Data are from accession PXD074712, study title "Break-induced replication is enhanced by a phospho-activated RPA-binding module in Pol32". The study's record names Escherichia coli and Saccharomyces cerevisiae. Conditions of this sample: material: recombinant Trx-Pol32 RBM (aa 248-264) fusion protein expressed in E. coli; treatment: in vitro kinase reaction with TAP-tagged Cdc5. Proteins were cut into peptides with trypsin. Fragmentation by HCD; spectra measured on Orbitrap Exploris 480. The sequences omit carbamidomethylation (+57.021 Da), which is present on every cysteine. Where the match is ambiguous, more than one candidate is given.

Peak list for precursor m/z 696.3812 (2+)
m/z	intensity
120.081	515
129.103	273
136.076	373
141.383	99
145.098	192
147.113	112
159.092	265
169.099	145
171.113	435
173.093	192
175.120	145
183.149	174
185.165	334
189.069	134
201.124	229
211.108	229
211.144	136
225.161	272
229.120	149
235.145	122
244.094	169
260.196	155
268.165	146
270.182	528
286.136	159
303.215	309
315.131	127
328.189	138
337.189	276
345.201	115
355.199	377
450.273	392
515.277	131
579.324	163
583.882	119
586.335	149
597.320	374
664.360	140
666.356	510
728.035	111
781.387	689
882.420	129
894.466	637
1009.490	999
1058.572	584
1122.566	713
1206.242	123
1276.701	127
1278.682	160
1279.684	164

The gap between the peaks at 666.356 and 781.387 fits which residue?
The distance between the peaks is 115.031, which fits the residue mass of aspartate (D), 115.027.

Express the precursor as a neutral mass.
In daltons, 1390.748, from (m/z − 1.00728) × 2.

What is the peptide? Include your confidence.
IGVLDIDSTVFGR (prob. 0.99)

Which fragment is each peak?
120.081: imm F | 171.113: b2+ | 175.120: y1+ | 201.124: int(TV) | 229.120: int(LD) | 270.182: b3+ | 328.189: int(VLD) | 579.324: y5+ | 666.356: y6+ | 781.387: y7+ | 894.466: y8+ | 1009.490: y9+ | 1122.566: y10+ | 1278.682: y12+ | 1279.684: y12+ 13C

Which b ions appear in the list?
b2 and b3.